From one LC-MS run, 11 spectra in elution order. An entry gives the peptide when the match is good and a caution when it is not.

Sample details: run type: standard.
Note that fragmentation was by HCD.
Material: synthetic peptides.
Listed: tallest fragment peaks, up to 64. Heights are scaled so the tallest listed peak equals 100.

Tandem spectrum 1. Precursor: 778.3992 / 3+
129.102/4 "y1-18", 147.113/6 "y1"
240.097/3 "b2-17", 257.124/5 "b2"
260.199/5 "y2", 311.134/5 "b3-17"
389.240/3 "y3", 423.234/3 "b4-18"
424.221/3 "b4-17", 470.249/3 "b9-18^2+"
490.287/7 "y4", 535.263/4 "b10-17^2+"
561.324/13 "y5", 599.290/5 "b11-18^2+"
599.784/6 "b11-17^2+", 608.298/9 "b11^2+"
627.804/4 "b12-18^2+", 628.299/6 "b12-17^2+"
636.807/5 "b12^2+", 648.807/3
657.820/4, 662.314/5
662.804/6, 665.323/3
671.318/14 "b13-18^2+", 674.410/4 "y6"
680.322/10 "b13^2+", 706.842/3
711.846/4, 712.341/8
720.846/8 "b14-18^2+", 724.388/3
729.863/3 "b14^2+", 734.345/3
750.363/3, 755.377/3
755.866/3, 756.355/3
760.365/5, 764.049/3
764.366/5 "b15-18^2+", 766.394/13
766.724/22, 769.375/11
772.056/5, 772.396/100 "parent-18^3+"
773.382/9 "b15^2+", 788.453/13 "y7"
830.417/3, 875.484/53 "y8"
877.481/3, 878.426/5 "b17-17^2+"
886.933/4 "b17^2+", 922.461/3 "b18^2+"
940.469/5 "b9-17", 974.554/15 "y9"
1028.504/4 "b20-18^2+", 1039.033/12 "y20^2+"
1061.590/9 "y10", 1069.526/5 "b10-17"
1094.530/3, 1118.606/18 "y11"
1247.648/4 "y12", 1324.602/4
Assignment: QQALKATTDEEGSVSNIATEIK - almost certain, 99%

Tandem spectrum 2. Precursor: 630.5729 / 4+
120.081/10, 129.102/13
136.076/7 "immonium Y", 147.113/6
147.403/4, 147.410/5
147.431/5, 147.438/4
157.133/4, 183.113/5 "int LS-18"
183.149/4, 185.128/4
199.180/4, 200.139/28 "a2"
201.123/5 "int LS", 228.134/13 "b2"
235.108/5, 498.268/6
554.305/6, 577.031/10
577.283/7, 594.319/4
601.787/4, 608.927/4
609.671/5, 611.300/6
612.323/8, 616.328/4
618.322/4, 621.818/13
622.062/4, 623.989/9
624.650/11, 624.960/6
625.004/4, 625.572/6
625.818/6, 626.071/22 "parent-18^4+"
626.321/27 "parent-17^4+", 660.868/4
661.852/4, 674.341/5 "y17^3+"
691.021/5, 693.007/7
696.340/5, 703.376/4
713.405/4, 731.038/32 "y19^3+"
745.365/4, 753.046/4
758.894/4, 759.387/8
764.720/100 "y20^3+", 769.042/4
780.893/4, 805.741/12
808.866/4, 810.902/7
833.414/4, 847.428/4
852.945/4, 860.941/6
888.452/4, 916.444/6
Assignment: NLTGLSSGTQKKPHYMEVLEMR - about even, 60%

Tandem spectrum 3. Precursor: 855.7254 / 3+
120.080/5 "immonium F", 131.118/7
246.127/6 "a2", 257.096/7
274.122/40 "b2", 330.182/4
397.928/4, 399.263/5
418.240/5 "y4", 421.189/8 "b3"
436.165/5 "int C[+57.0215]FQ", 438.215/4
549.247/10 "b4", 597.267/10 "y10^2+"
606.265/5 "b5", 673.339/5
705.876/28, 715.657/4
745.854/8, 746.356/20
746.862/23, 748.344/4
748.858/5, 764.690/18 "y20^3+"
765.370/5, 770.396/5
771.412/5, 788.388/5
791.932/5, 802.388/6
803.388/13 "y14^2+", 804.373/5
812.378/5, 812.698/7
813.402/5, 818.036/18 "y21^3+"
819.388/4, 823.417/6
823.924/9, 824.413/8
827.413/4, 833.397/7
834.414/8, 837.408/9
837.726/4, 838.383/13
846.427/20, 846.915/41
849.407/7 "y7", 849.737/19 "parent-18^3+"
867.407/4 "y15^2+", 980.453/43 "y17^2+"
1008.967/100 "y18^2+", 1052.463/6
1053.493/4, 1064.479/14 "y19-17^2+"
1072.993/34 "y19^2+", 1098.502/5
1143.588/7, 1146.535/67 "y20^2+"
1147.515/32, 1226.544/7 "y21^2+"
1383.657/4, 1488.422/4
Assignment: IC[+57.0215]FQGPEQGELLSPC[+57.0215]RC[+57.0215]DGSVR - highly likely, 90%

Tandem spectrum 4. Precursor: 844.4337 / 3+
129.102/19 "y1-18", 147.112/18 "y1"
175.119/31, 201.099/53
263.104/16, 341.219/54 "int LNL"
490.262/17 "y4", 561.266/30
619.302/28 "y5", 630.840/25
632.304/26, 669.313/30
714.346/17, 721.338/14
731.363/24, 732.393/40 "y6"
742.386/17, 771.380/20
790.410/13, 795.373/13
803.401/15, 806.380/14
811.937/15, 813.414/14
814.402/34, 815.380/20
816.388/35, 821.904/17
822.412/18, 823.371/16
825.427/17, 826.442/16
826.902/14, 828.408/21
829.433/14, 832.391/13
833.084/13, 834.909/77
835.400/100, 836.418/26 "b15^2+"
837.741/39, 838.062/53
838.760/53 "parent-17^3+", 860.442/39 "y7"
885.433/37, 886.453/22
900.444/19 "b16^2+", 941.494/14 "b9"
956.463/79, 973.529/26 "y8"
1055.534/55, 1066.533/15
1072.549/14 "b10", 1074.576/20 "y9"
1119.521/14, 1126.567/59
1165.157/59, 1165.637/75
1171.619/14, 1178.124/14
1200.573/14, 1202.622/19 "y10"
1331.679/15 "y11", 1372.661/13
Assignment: SKDALNLAQMQEQTLQLEQQSK - almost certain, 99%

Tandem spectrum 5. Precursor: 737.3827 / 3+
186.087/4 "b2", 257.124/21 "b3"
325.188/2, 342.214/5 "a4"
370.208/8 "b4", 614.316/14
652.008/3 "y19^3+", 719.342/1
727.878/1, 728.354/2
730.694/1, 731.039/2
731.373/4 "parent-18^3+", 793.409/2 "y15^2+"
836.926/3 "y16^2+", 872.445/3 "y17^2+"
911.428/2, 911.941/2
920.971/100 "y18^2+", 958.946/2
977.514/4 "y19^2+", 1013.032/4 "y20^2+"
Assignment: ANALPASGELDAATLAAMNRPR - highly likely, 90%

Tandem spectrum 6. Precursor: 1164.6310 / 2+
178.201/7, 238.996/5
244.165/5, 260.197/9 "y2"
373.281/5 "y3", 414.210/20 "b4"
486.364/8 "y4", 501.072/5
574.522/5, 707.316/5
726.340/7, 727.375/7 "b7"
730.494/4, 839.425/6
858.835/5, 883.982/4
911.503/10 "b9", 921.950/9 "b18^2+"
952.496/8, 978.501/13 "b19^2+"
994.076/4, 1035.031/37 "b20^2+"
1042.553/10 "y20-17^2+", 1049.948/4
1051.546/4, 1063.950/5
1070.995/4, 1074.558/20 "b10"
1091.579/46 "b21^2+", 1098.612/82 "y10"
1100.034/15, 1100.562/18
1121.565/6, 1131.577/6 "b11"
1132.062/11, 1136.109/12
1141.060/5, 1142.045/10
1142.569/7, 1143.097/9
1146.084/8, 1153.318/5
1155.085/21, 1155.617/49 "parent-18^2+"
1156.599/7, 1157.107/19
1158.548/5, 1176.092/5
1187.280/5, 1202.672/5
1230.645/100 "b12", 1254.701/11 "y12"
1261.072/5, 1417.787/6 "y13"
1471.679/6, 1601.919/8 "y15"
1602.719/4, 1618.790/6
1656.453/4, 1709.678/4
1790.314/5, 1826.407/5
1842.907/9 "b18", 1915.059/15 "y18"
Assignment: RAADLAEALYGVPGSNQELLLK - highly likely, 90%

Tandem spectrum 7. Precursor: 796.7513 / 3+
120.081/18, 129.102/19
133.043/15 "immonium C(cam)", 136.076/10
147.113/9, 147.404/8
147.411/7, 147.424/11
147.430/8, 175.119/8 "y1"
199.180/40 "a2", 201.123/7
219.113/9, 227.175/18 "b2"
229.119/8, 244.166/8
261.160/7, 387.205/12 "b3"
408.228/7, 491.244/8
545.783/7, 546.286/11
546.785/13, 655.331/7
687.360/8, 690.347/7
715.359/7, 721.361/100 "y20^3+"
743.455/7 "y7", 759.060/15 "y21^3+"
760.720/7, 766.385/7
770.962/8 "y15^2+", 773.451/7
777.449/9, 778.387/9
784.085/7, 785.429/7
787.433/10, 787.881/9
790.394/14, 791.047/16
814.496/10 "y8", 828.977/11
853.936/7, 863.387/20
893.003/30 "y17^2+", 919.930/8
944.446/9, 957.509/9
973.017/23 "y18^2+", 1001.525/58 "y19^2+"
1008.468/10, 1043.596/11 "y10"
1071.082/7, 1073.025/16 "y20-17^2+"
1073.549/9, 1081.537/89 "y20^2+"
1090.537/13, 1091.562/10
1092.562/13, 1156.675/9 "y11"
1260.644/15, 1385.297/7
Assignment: LIC[+57.0215]GC[+57.0215]EDGTIIITQALNAAKAR - highly likely, 90%

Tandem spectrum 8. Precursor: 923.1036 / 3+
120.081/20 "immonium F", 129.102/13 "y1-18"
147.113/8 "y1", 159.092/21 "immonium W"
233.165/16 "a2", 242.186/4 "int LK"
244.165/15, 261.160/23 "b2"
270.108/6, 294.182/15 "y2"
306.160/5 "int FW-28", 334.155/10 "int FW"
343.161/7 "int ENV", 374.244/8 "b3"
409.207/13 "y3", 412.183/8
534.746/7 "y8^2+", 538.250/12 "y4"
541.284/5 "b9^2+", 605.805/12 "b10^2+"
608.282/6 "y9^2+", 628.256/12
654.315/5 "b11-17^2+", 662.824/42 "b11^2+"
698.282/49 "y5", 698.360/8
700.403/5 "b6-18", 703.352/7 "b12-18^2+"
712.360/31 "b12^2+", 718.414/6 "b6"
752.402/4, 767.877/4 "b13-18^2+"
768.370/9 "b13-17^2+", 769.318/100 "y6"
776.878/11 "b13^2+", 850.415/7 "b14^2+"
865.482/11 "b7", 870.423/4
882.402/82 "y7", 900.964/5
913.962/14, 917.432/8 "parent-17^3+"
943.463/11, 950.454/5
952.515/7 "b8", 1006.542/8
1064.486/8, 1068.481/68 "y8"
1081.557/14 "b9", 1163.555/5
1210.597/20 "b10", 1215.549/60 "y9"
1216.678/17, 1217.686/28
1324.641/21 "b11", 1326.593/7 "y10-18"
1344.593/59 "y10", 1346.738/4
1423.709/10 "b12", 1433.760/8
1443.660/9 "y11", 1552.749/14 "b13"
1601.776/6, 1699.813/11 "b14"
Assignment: IFLKSEFSEENVEFWLAC[+57.0215]EDFK - almost certain, 99%

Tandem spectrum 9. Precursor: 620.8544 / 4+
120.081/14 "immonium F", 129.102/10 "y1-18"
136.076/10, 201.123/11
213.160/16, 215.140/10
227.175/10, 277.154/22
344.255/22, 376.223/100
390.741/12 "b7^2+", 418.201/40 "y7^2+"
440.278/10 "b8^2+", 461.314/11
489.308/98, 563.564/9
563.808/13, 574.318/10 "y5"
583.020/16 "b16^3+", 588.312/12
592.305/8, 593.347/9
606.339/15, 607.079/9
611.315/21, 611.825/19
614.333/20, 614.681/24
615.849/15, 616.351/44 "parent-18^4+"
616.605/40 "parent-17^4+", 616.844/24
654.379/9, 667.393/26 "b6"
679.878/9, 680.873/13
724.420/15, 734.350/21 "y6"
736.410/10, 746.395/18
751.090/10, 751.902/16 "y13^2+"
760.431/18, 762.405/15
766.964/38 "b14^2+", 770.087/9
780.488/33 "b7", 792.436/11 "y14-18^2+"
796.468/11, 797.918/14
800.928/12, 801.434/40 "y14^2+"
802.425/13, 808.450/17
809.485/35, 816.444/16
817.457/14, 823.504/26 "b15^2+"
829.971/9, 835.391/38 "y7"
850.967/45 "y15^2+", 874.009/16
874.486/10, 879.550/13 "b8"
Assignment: HLVFLGIVVTKPDLITC[+57.0215]LEQGK - highly likely, 90%

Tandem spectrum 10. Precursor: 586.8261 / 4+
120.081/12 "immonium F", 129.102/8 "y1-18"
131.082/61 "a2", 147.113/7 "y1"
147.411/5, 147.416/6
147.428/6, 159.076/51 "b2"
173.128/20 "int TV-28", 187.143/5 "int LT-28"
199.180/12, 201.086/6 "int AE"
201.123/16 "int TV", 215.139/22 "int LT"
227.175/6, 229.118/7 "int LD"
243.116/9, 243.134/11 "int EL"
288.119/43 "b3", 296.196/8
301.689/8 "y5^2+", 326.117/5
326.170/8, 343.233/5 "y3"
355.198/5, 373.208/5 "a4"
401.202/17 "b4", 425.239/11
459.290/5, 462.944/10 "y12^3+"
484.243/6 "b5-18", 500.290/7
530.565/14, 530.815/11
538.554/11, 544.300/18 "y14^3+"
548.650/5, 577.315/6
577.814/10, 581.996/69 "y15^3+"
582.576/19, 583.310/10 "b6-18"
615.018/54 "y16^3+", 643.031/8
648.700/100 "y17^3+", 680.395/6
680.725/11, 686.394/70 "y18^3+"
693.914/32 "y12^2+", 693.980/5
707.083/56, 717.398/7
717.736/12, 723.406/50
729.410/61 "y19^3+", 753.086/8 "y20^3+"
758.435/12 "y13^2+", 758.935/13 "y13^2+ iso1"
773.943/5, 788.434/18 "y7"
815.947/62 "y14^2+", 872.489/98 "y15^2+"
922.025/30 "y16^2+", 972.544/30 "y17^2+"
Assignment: SAELTVLDEPLKFLGEMKPVK - almost certain, 99%

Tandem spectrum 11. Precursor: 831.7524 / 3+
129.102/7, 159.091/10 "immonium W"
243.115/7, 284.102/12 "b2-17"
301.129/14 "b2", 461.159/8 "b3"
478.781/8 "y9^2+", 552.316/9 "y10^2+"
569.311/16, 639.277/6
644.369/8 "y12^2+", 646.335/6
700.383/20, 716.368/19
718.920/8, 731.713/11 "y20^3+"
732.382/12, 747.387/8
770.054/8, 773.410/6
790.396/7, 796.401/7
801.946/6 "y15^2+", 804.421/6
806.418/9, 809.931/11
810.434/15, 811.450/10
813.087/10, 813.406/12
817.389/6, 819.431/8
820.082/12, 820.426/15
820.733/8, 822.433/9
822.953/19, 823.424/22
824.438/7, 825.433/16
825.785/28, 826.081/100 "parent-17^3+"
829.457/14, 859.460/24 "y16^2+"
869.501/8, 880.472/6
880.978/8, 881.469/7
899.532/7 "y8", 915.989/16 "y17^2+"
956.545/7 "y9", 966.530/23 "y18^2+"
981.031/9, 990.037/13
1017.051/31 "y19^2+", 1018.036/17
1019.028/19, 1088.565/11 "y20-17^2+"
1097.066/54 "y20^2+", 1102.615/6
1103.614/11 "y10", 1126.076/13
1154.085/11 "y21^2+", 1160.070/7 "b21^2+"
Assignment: WNC[+57.0215]TTIDDSLAIFGPVLDKATR - almost certain, 99%